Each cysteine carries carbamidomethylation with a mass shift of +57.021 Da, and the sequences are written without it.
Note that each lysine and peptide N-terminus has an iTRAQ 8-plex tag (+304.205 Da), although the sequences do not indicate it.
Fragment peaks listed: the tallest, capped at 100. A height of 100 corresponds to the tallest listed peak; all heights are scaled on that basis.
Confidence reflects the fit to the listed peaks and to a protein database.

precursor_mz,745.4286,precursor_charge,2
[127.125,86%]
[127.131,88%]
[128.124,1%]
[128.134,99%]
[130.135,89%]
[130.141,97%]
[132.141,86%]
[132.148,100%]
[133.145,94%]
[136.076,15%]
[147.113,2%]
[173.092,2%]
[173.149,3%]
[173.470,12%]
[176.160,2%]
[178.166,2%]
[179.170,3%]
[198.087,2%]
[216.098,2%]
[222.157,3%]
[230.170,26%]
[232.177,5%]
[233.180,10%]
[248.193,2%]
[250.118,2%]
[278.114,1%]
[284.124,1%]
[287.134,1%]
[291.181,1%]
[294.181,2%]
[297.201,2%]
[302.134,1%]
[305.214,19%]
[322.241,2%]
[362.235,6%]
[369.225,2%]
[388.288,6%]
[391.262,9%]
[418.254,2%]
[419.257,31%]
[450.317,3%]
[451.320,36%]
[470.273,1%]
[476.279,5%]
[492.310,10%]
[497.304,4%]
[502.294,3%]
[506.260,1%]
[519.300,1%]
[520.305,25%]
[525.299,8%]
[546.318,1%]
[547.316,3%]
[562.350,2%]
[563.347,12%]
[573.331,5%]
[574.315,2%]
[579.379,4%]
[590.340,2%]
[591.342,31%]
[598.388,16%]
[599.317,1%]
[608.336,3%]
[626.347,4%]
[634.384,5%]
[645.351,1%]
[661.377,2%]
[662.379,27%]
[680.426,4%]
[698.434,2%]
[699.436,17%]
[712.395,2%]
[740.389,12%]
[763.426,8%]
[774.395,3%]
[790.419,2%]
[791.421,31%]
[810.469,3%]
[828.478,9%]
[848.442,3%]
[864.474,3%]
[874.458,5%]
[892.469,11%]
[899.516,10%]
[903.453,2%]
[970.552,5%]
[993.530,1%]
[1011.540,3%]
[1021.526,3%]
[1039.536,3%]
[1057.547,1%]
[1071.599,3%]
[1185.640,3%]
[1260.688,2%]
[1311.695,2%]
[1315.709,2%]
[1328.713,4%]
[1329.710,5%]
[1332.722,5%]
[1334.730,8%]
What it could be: {"NTAAETFK": "99%"}
Modified residues: only the fixed ones
Chemical formula: C52[13C]14H108N16[15N]2O20
Theoretical neutral mass: 1488.8398 Da
Precursor error: +1.9 ppm
Intensity explained: 27%
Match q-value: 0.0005
Interpreted peaks: int. AET-H2O (284.12), int. AET (302.13), whole tag (305.21), a1 (391.26), b1 (419.26), y1 (451.32), a2 (492.31), b2-H2O (502.29), b2 (520.31), a3 (563.35), b3-H2O (573.33), b3-NH3 (574.32), b3 (591.34), y2 (598.39), a4 (634.38), b4-NH3 (645.35), b4 (662.38), y3 (699.44), a5 (763.43), b5-NH3 (774.40), b5 (791.42), y4-H2O (810.47), y4 (828.48), a6 (864.47), b6-H2O (874.46), b6 (892.47), y5 (899.52), y6 (970.55), a7 (1011.54), b7-H2O (1021.53), b7 (1039.54), y7 (1071.60)

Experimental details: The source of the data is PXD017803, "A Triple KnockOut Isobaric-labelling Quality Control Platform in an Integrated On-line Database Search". Taxonomy: Saccharomyces cerevisiae. The protease here was trypsin. Ions fragmented via HCD.